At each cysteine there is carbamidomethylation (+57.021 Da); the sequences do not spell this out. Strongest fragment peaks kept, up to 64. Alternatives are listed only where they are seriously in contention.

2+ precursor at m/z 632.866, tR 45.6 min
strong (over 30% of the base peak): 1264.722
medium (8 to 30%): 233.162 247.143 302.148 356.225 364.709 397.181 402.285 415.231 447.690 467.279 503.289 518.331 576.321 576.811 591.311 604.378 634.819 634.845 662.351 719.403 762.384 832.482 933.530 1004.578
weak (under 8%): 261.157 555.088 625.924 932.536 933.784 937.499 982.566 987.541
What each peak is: y3 +VRK = 402.285; y5 +TT = 604.378; y6 +D = 719.403; y7 +L = 832.482; y8 +T = 933.530; y8^2+ = 467.279; y9 +A = 1004.578; y10^2+ +F = 576.321; b2 +LF = 261.157; y9-NH3 = 987.541; b4-H2O = 415.231; a2 = 233.162; parent = 1264.722
Leading candidate: LFATLDTTVRK
Reliability: 0.99
Modified residues: none
Formula: C57H97N15O17
Calculated monoisotopic mass: 1263.7187 Da
Matched intensity: 55%
Cleavages seen: 7 of 10
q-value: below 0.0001

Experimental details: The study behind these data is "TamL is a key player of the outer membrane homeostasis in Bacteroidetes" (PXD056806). The material is from Flavobacterium johnsoniae. Sample details: medium: CYE medium. The digesting enzyme was trypsin. Spectra were acquired on timsTOF Pro.